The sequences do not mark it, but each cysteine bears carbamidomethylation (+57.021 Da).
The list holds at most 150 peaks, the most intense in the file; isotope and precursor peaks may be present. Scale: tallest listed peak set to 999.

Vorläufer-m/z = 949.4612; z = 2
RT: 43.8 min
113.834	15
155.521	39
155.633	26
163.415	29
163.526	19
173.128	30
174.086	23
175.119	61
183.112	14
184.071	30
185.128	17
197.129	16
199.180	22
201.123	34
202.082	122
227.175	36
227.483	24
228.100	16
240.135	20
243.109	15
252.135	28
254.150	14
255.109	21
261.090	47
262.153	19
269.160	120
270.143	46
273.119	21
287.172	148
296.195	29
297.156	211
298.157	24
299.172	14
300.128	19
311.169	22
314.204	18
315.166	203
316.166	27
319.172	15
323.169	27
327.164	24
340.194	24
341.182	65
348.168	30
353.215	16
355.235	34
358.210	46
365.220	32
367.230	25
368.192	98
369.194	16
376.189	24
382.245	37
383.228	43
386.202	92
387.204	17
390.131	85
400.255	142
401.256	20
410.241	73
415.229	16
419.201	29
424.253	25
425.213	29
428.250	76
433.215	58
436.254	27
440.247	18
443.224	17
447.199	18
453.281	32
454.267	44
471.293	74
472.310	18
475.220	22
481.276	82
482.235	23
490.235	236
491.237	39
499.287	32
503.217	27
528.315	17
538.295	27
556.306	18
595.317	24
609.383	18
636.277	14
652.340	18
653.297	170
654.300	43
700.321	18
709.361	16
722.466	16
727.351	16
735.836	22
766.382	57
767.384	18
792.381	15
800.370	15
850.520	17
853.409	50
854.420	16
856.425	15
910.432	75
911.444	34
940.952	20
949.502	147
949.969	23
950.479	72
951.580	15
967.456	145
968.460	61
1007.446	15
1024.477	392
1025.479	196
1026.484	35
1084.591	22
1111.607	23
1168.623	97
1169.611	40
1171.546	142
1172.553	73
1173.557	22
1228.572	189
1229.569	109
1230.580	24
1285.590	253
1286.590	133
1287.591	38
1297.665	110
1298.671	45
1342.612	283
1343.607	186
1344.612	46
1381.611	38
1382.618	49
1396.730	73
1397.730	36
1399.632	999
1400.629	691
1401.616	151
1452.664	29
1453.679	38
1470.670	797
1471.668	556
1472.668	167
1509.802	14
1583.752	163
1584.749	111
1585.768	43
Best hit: GGSLLAGGGGFGGGSLYGGGGSR
Match confidence: 99%
Formula: C80H124N26O28
Theoretical neutral mass: 1896.9078 Da
Precursor error: +0.0 ppm
Share of listed intensity explained: 76%
Bonds covered: 20 of 22
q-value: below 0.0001
From protein: KRT15 protein (KRT15, Q17QL7)
Taxon: Bos taurus
Measured neutral mass: 1896.908 Da
Residues the ladder does not order: G1-S3
Ions assigned:
int(SL-CO) 173.128
a3 174.086
y1 175.119
int(SL-H2O) 183.112
b3-H2O 184.071
int(LA) 185.128
int(LL-CO) 199.180
int(SL) 201.123
b3 202.082
int(LL) 227.175
int(AGGG) 243.109
y2 262.153
a4 287.172
b4-H2O 297.156
b4-H2O 13C 298.157
int(LAGG) 299.172
b4 315.166
y3 319.172
int(LLAG) 355.235
y4 376.189
a5 400.255
a5 13C 401.256
b5-H2O 410.241
b5 428.250
y5 433.215
a6 471.293
b6-H2O 481.276
y6 490.235
y6 13C 491.237
b6 499.287
a7 528.315
b7-H2O 538.295
b7 556.306
b8-H2O 595.317
y7-NH3 636.277
b9-H2O 652.340
y7 653.297
y7 13C 654.300
y17++ 700.321
b10-H2O 709.361
y18++ 735.836
y8 766.382
y8 13C 767.384
y19++ 792.381
y9 853.409
b11-H2O 856.425
y10 910.432
y10 13C 911.444
precursor-NH3++ 940.952
y11 967.456
y11 13C 968.460
y12-NH3 1007.446
y12 1024.477
y12 13C 1025.479
y12 13C2 1026.484
y13 1171.546
y13 13C 1172.553
y13 13C2 1173.557
y14 1228.572
y14 13C 1229.569
y14 13C2 1230.580
y15 1285.590
y15 13C 1286.590
y15 13C2 1287.591
y16 1342.612
y16 13C 1343.607
y16 13C2 1344.612
y17-H2O 1381.611
y17-NH3 1382.618
y17 1399.632
y17 13C 1400.629
y18-H2O 1452.664
y18-H2O 13C 1453.679
y18 1470.670
y18 13C 1471.668
y18 13C2 1472.668
y19 1583.752
y19 13C 1584.749

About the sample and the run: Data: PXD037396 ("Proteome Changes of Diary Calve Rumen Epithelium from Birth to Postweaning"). The sample analysed here came from Bos taurus. Sample details: strain: Holstein; material: rumen epithelium. Digestion protease: trypsin. Acquisition: HCD on Q Exactive HF.